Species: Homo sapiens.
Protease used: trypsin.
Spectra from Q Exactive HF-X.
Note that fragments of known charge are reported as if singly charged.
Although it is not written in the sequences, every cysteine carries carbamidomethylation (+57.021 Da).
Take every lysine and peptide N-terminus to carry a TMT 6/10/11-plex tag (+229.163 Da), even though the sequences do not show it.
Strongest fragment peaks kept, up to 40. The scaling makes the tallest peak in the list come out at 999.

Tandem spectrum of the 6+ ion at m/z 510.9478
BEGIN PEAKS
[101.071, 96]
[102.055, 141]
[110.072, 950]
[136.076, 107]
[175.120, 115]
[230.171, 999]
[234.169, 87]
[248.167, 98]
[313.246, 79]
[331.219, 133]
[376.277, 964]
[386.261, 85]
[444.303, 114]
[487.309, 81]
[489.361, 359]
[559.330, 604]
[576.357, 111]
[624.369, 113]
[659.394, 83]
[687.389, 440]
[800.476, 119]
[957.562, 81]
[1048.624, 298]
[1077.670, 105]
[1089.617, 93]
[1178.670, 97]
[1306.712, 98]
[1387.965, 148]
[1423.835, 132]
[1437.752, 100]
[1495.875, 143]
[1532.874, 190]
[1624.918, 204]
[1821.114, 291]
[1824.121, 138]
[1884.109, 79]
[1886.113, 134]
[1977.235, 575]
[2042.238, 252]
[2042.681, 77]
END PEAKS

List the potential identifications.
1) TIDQIHKEAEMEEHREHIK	confident, 99%

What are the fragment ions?
101.071 is Imm-Q, 102.055 is Imm-E, 110.072 is Imm-H, 230.171 is intact tag, 331.219 is b1, 376.277 is y1, 444.303 is b2, 487.309 is int KE, 489.361 is y2, 559.330 is b3, 624.369 is int HKE, 659.394 is a4, 687.389 is b4, 800.476 is b5, 1048.624 is y6, 1306.712 is y8, 1423.835 is b8, 1437.752 is y9

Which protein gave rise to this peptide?
Eukaryotic translation initiation factor 4 gamma 1 (EIF4G1, Q04637), residues 1001 to 1019.

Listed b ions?
b1, b2, b3, b4, b5 and b8.

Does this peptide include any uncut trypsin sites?
2 left uncut: after K7 and R15.